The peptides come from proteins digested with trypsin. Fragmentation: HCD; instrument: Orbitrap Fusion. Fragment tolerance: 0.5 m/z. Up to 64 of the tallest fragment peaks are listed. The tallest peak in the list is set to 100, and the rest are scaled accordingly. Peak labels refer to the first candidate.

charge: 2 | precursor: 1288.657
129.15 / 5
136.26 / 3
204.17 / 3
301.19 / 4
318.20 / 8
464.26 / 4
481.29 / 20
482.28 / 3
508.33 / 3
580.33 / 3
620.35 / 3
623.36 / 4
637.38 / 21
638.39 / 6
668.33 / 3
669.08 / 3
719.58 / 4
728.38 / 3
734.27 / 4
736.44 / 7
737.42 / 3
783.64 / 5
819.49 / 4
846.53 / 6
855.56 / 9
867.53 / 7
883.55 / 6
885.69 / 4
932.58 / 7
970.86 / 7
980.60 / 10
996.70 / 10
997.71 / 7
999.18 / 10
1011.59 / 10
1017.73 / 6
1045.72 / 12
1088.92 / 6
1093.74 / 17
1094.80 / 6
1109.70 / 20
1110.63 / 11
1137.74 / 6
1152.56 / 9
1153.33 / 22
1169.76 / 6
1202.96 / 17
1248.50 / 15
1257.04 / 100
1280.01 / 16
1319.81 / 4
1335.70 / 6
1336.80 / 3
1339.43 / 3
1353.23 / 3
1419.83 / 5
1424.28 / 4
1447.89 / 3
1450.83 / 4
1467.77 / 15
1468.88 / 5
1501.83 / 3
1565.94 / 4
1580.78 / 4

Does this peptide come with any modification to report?
Yes; oxidation on M6.

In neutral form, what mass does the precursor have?
2575.299 Da, where the mass equals 2 times (m/z − 1.00728).

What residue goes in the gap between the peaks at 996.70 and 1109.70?
The gap equals 113.00 and corresponds to leucine or isoleucine (L/I), which has a residue mass of 113.08.

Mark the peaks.
129.15 = y1-H2O, 136.26 = Imm-Y, 204.17 = y2, 301.19 = y3-NH3, 318.20 = y3, 464.26 = y4-NH3, 481.29 = y4, 482.28 = y4 isotope, 508.33 = b4, 580.33 = y5, 620.35 = y6-NH3, 623.36 = b5, 637.38 = y6, 638.39 = y6 isotope, 736.44 = y7, 737.42 = y7 isotope, 855.56 = a7, 867.53 = y8, 883.55 = b7, 996.70 = b8, 997.71 = b8 isotope, 999.18 = b18 2+, 1011.59 = y10, 1109.70 = b9, 1110.63 = y11, 1169.76 = y21 2+, 1280.01 = precursor-H2O 2+, 1335.70 = b11, 1336.80 = b11 isotope, 1450.83 = y14-NH3, 1467.77 = y14, 1468.88 = y14 isotope, 1565.94 = b13, 1580.78 = y15

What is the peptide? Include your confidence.
  THLRDM(+15.99)IILPEMVGSMVGVYNGK - 0.99

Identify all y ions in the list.
y2, y3, y4, y5, y6, y7, y8, y10, y11, y14, y15 and y21.

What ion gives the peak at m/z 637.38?
The peak at m/z 637.38 is assigned to y6, which represents the last 6 residues (GVYNGK), charge 1+.

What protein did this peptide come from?
Small ribosomal subunit protein uS19 (RPS15, P62841), residues 78 to 100.